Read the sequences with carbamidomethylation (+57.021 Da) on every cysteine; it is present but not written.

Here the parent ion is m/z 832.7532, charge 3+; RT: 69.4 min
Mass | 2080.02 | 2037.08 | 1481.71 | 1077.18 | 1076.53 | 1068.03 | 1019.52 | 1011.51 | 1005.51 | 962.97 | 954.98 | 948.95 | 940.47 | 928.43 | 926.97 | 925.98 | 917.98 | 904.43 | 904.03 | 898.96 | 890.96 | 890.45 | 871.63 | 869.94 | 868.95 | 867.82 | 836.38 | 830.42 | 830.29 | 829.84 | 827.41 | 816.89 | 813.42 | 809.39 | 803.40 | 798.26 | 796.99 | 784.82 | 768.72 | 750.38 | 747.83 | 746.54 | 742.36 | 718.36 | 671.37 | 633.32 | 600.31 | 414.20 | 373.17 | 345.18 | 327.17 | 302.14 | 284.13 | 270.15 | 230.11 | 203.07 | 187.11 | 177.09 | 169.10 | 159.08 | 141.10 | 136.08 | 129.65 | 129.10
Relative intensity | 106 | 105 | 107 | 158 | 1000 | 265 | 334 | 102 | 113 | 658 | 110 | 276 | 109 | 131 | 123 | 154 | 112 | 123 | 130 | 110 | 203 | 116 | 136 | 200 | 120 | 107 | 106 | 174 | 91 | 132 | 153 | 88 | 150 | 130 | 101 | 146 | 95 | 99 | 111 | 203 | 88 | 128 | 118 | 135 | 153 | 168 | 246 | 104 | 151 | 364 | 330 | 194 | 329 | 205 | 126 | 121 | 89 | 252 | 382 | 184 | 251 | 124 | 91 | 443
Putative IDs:
1) DSVAGKLGPDGKVHTEFGEINPATG, probability 0.90
Modifications: none; Mass error: +3.4 ppm; Explained intensity: 52%; Bond coverage: 11 of 24; Protein: Protein 4.1 homolog isoform X1 (LOC113494423, A0A7E5VJS5); Position in protein: 1580-1604; Organism: Trichoplusia ni; Observed mass: 2495.238 Da; Stretches of unproven order: D1-S2, G5-L7, G8-D10, K12-F17, G18-E19, P22-A23, T24-G25
Peaks accounted for: {"177.09": "y2+", "345.18": "y4+", "750.38": "y14++", "203.07": "b2+", "302.14": "b3+", "373.17": "b4+", "671.37": "b7+", "940.47": "b10+", "869.94": "b17++", "962.97": "b19++", "1019.52": "b20++", "1076.53": "b21++", "159.08": "y2-H2O+", "230.11": "y3-H2O+", "327.17": "y4-H2O+", "904.43": "y18-H2O++", "284.13": "b3-H2O+", "1068.03": "b21-NH3++", "141.10": "internal PA-CO", "169.10": "internal PA", "187.11": "internal SV", "270.15": "internal PAT", "414.20": "internal GEIN"}

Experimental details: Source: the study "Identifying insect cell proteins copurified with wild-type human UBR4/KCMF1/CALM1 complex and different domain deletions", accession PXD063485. The material is from Trichoplusia ni. The sample: strain: High Five cells; material: purified recombinant human UBR4/KCMF1/CALM1 complex with copurified insect proteins; extract: HisTrap affinity and size-exclusion purification. For digestion, Asp-N was used. The instrument in this experiment was Orbitrap Exploris 480; ions were fragmented by HCD.